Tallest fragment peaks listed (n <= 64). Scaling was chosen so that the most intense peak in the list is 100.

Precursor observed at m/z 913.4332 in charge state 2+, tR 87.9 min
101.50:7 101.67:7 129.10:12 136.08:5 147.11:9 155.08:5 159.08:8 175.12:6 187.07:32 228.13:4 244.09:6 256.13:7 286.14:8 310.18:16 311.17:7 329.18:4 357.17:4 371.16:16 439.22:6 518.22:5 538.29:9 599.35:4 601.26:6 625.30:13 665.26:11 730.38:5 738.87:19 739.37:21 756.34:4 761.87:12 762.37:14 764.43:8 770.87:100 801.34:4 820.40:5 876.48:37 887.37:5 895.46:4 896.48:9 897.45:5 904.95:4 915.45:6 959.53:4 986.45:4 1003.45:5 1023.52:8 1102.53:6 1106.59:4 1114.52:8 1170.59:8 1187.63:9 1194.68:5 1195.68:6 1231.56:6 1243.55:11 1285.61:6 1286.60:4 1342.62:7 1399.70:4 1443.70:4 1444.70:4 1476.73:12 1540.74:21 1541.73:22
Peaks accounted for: 147.11 y1; 310.18 y2; 439.22 y3; 538.29 y4; 876.48 y7; 1023.52 y8; 1170.59 y9; 1285.61 y10; 1540.74 y13; 770.87 y13++; 820.40 y14++; 187.07 b2; 286.14 b3; 129.10 y1-H2O; 1106.59 y9-CH4SO; 1476.73 y13-CH4SO; 738.87 y13-CH4SO++; 761.87 y13-H2O++; 159.08 a2; 155.08 int(PG); 228.13 int(QV); 256.13 int(PGT); 357.17 int(QVE); 371.16 int(PGTD); 518.22 int(PGTDF); 665.26 int(PGTDFM[Oxidation]); 730.38 int(PLQVEY); 136.08 immonium Y; 739.37 y13-CH4SO++ isotope; 762.37 y13-H2O++ isotope; 1541.73 y13 isotope
Match: DAVPGTDFM[Oxidation]PLQVEYK 0.99
Chemical formula: C82H124N18O27S
Theoretical neutral mass: 1824.8604 Da
Share of listed intensity explained: 70%
Backbone bonds with an ion: 10 of 15
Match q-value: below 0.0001
Residues the ladder does not order: D1-A2, P4-T6, P10-Q12

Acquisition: Digestion of the proteins employed trypsin. The peptide ions were fragmented by HCD; the mass spectrometer was Orbitrap Exploris 480.